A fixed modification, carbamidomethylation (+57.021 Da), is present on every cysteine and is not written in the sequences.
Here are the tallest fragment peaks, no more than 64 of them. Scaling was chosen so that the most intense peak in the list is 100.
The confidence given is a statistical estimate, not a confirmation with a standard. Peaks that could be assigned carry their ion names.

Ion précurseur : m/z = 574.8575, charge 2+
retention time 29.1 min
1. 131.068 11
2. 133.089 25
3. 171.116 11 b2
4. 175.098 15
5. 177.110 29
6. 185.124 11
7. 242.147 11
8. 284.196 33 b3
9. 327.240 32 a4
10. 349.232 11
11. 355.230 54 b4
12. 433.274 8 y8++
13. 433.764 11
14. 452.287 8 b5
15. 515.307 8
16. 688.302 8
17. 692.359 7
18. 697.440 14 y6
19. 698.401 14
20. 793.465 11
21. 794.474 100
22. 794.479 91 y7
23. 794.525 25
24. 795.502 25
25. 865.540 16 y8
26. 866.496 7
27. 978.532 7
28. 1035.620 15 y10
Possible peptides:
1. LGLAPPQLAIR - very high, 98%
Calculated monoisotopic mass: 1147.7077 Da | Precursor mass error: -6.3 ppm | Explained intensity: 46% | Bond coverage: 5 of 10 | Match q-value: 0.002 | Order not shown by the fragments: P6-R11

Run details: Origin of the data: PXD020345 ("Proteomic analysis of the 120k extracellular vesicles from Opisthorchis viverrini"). Sample from Opisthorchis viverrini. Conditions of this sample: material: 120k extracellular vesicles from adult worm excretory/secretory products; medium: RPMI 1640 with 1% glucose; fraction: gel slice 1. Proteins were proteolysed with trypsin. Note that the instrument was TripleTOF 6600.